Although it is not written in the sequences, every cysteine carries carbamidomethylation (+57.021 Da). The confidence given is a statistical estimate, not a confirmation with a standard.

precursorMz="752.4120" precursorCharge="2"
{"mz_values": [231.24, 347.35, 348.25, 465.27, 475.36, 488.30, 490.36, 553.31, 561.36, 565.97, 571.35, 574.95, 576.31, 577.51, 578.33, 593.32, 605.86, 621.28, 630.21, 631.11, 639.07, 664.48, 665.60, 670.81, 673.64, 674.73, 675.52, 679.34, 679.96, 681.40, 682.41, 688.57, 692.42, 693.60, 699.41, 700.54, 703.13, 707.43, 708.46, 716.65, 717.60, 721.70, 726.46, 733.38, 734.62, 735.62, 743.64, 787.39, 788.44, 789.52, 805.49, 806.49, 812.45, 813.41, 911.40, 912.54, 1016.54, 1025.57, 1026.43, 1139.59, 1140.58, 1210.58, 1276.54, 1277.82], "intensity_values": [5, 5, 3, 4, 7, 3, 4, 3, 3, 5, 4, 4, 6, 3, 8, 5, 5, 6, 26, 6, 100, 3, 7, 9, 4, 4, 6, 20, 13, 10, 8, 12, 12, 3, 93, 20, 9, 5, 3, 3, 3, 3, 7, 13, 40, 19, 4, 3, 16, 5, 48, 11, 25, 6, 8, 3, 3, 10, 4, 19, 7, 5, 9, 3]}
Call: VKHNNVIPNGHFK
Confidence: very strong
Modified residues: none
Calculated mass: 1502.8106 Da
Precursor error: -0.8 ppm
Matched intensity: 65%
Precursor neutral mass: 1502.809 Da
Peak identities:
mz,ion
639.07,y11^2
699.41,y6
805.49,b7
812.45,y7
700.54,y6+i
679.34,b12^2
1139.59,y10
788.44,b7-17
692.42,b6
806.49,b7+i
681.40,y6-18
1025.57,y9
703.13,y12^2
1276.54,y11
911.40,y8
1140.58,y10+i
813.41,y7+i
576.31,b5-17
675.52,b6-17
1210.58,b11
593.32,b5
789.52,b7-17+i
1026.43,y9+i
693.60,b6+i
787.39,b7-18
912.54,y8+i
488.30,y4
577.51,b5-17+i
664.48,a6
1016.54,b9

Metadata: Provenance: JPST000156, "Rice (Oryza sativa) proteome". Biological source: Oryza sativa. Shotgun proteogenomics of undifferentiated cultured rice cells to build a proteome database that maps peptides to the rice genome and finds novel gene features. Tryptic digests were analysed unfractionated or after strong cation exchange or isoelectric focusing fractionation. Sample details: material: undifferentiated cultured cells; extract: tryptic digest. Proteins were proteolysed with trypsin. For these measurements the instrument was LTQ Orbitrap. Fragment tolerance: 0.5 m/z.